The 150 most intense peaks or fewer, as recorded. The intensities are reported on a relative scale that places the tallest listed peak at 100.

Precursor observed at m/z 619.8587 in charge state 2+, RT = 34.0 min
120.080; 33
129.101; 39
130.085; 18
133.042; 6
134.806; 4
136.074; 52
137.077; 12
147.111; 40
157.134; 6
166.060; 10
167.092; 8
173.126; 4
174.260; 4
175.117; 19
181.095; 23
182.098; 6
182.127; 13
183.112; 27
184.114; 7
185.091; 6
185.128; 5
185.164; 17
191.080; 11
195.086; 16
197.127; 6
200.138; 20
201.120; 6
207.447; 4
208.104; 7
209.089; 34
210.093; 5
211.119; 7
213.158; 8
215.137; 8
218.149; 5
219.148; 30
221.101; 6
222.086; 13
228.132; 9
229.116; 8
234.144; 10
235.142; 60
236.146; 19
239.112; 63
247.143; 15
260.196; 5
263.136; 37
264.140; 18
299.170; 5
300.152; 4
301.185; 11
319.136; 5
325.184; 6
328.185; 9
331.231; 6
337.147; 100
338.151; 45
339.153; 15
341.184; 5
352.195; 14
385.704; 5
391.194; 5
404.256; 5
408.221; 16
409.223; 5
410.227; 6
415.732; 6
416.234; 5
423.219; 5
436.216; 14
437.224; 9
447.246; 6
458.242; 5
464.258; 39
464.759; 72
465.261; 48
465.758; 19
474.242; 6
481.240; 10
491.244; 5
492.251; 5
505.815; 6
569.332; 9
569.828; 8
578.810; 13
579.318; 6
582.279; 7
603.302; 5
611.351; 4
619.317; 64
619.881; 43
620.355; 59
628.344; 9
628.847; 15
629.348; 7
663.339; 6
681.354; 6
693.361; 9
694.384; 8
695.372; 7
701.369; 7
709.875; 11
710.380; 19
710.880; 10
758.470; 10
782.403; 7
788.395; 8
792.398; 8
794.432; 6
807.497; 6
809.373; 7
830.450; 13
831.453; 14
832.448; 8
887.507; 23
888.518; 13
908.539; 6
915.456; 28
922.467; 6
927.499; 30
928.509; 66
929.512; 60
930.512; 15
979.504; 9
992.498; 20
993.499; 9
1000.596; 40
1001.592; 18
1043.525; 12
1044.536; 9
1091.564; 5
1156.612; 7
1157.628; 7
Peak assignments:
| m/z | ion |
|---|---|
| 147.11 | y(1) |
| 260.20 | y(2) |
| 331.23 | y(3) |
| 758.47 | y(7) |
| 887.51 | y(8) |
| 1000.60 | y(9) |
| 569.33 | y(10)^2 |
| 239.11 | b(2) |
| 352.20 | b(3) |
| 481.24 | b(4) |
| 582.28 | b(5) |
| 681.35 | b(6) |
| 341.18 | b(6)^2 |
| 794.43 | b(7) |
| 979.50 | b(9) |
| 129.10 | y(1)-18 |
| 130.09 | y(1)-17 |
| 221.10 | b(2)-18 |
| 663.34 | b(6)-18 |
| 211.12 | a(2) |
| 611.35 | parent-17^2 |
| 888.52 | y(8) iso1 |
| 1001.59 | y(9) iso1 |
Candidate peptides:
1. THIETVINALK: very high, 99%
Chemical formula: C55H95N15O17
Calculated monoisotopic mass: 1237.7030 Da
Precursor error: -0.2 ppm
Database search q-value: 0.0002
Observed mass: 1237.703 Da

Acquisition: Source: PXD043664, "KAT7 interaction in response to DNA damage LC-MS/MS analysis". Sample source (organism): Homo sapiens. The study asks which proteins bind the acetyltransferase KAT7 when cells face DNA damage. HCT116 cells were left untreated or treated with etoposide, and KAT7 with its partners was immunoprecipitated with a KAT7-specific antibody and analysed by LC-MS/MS. Proteins were cut into peptides with trypsin. Which instrument and fragmentation? Orbitrap Exploris 480 and HCD.